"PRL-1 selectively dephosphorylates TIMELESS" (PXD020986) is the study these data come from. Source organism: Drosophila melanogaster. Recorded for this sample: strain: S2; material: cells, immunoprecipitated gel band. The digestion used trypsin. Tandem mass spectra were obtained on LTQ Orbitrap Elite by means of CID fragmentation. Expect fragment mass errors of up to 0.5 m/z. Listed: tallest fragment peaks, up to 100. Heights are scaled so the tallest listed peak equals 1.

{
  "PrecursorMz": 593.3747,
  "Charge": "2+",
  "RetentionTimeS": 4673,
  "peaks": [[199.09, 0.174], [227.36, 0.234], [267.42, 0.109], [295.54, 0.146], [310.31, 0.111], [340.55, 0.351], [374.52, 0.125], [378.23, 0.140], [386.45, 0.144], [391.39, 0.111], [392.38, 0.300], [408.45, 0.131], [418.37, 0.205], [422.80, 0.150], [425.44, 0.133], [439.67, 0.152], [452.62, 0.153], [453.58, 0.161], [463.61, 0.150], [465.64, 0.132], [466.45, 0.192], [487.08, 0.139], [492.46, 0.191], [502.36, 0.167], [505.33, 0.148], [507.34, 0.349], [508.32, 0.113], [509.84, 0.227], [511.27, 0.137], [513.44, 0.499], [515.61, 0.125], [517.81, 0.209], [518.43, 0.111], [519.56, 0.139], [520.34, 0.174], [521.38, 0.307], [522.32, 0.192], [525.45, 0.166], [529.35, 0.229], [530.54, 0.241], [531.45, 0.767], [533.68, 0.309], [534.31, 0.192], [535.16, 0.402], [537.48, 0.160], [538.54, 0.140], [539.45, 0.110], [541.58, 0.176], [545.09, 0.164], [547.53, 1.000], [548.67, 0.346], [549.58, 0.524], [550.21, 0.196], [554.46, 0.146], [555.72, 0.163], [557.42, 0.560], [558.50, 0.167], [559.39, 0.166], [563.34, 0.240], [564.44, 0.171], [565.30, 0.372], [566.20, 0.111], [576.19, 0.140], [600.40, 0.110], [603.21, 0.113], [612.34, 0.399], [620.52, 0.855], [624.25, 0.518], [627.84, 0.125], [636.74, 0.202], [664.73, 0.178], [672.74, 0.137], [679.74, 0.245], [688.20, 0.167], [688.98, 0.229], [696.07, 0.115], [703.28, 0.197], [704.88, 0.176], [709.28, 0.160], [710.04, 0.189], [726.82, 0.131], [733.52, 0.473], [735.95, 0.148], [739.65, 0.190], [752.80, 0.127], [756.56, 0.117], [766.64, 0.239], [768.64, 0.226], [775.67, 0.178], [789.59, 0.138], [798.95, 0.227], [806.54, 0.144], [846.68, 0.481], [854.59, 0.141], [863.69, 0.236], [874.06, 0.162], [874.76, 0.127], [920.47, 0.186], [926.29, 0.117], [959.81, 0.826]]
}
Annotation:
392.38: y4
507.34: y5
620.52: y6
733.52: y7
846.68: y8
959.81: y9
227.36: b2
340.55: b3
453.58: b4
679.74: b6
863.69: b8-H2O
425.44: a4
508.32: y5 13C
Call: ILLLILDSSAK
Confidence: 0.98
Modified residues: none
Chemical formula: C55H100N12O16
Calculated monoisotopic mass: 1184.7380 Da
Intensity explained: 21%
Bond coverage: 6 of 10
Species: Drosophila melanogaster
Stretches of unproven order: S8-K11